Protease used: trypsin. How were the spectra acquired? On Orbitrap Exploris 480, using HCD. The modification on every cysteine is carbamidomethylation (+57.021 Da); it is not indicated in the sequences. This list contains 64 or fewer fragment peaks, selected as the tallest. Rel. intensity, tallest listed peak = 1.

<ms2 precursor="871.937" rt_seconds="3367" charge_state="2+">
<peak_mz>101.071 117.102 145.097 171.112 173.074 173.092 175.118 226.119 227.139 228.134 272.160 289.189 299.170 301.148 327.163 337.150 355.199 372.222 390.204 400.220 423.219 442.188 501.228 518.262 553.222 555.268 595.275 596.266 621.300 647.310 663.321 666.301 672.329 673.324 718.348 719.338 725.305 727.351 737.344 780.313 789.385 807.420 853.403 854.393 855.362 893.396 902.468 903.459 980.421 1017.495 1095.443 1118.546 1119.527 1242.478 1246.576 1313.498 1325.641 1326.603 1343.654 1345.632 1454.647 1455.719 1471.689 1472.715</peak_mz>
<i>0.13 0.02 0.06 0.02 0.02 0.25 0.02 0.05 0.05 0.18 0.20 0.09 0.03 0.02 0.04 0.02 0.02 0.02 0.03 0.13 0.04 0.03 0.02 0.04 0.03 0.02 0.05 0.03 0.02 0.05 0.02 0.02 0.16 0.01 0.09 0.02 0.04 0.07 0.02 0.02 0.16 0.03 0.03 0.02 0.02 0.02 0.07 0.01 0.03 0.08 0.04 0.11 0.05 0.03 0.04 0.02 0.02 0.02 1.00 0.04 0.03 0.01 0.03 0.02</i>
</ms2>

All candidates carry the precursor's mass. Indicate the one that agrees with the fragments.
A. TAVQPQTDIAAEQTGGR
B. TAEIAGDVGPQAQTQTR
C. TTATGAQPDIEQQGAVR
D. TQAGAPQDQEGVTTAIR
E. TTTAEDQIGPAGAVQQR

(A)
The b and y ions that match come to 13 for A, 2 for B, 1 for C, 2 for D and 1 for E.

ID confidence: firm, 99%
Fragment ions: {"y1+": 175.118, "y5+": 518.262, "y6+": 647.310, "y7+": 718.348, "y8+": 789.385, "y9+": 902.468, "y10+": 1017.495, "y11+": 1118.546, "y13+": 1343.654, "y13++": 672.329, "b2+": 173.092, "b3+": 272.160, "b4+": 400.220, "y13-H2O+": 1325.641, "y13-H2O++": 663.321, "y14-H2O++": 727.351, "a2+": 145.097, "a4+": 372.222, "int AV": 171.112, "int QP": 226.119, "int VQ": 228.134, "int AVQ": 299.170, "int PQT": 327.163, "imm(Q)": 101.071}